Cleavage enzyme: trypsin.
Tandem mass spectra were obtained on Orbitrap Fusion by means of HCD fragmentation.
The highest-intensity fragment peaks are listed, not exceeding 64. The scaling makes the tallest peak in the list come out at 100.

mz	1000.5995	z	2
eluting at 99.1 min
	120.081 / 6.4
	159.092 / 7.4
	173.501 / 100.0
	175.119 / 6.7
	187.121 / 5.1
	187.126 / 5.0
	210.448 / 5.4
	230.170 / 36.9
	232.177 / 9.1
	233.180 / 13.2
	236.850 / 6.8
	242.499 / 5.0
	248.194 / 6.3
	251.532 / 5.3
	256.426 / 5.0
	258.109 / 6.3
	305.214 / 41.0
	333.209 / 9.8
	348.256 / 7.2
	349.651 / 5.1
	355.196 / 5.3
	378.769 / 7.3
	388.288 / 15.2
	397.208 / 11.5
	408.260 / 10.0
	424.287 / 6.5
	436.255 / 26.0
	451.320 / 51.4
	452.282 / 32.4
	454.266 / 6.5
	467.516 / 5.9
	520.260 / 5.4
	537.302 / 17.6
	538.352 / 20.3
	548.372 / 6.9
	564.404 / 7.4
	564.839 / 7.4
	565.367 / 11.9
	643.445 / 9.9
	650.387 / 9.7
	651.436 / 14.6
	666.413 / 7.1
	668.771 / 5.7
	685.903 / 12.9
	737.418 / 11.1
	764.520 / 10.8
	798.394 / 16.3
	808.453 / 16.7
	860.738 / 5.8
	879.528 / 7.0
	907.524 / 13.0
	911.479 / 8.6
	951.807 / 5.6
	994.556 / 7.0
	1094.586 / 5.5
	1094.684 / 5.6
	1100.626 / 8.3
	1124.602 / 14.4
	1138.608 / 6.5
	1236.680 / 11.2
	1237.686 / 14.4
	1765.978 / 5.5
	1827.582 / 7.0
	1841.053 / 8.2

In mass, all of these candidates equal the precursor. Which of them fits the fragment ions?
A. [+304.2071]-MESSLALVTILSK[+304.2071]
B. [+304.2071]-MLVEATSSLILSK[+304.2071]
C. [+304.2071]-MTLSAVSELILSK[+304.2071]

[+304.2071]-MTLSAVSELILSK[+304.2071], labeled C. Matches among the b and y ions: 6 for A, 6 for B and 12 for C.

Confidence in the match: firm
Interpreted peaks:
305.214 cleaved tag
408.260 a1
436.255 b1
451.320 y1
537.302 b2
538.352 y2
650.387 b3
651.436 y3
737.418 b4
764.520 y4
808.453 b5
879.528 a6
907.524 b6
994.556 b7
1236.680 b9
1237.686 b9 isotope